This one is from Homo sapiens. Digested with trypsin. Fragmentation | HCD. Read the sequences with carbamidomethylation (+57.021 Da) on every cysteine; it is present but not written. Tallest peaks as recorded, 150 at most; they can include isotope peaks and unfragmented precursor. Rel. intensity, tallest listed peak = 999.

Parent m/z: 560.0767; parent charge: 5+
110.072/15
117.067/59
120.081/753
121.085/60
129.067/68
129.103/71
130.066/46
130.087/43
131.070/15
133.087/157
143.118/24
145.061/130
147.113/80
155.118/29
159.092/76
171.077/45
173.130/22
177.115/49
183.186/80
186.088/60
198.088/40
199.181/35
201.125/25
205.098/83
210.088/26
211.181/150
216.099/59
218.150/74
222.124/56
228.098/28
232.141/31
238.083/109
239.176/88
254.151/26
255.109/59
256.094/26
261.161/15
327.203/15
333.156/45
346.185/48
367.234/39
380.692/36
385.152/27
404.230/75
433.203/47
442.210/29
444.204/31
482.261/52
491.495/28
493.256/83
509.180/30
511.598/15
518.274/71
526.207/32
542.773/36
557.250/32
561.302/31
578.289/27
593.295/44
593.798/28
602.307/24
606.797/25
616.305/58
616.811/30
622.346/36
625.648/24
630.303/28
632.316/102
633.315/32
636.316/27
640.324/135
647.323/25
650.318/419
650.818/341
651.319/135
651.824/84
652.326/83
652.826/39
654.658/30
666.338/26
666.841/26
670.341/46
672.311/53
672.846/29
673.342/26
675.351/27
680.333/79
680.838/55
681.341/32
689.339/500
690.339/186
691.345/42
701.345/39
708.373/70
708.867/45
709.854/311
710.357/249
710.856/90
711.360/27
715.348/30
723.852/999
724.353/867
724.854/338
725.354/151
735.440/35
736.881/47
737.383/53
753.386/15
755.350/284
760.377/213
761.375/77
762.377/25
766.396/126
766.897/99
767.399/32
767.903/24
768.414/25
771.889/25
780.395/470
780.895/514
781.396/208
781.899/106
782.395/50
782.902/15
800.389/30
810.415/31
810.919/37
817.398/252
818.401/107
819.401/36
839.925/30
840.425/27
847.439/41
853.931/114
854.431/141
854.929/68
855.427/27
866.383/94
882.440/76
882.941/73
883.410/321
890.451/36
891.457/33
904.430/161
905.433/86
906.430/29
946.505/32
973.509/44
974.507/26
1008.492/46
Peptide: SGAFGHLFRPDNFIFGQSGAGNNWAK via the M+1 peak (prob. 0.90)
PTMs: none
Elemental formula: C128H179N37O35
Bond coverage: 19 of 25
Protein: Tubulin beta-3 chain (TUBB3, Q13509)
Taxon: Homo sapiens
Precursor neutral mass: 2795.347 Da (M+1 peak)
Residues the ladder does not order: S1-G2, F4-H6, L7-F8, P10-D11, S18-G19
Fragment matches: b13^2+ 723.852, b13^2+ 13C 724.353, immonium F 120.081, b14^2+ 13C 780.895, y6 689.339, b14^2+ 780.395, b12^2+ 650.318, b12^2+ 13C 650.818, b13^2+ 13C2 724.854, b8 817.398, y7 760.377, b14^2+ 13C2 781.396, y6 13C 690.339, y9 904.430, b13^2+ 13C3 725.354, b15^2+ 13C 854.431, b12^2+ 13C2 651.319, b2 145.061, b15^2+ 853.931, b8 13C 818.401, b14^2+ 13C3 781.899, y5 632.316, y9 13C 905.433, b12^2+ 13C3 651.824, int FG 205.098, y1 147.113, y7 13C 761.375, immonium W 159.092, b16^2+ 882.440, y3 404.230, y2 218.150, b16^2+ 13C 882.941, y4 518.274, y1-18 129.103, b15^2+ 13C2 854.929, int GA 129.067, int GQ 186.088, immonium F 13C 121.085, b3 216.099, a2 117.067, y6-17 672.311, int FGQ 333.156, b11^2+ 593.295, b9 973.509, y1-17 130.087, y6 13C2 691.345, b3-18 198.088, b8 13C2 819.401, y7^2+ 380.692, b6 557.250, y5 13C 633.315, y9-17^2+ 444.204, y9 13C2 906.430, b11^2+ 13C 593.798, b15^2+ 13C3 855.427, y13-18^2+ 13C 666.841, y13-18^2+ 666.338, b9 13C 974.507, y7 13C2 762.377, y2-17 201.125, immonium H 110.072, int LF 261.161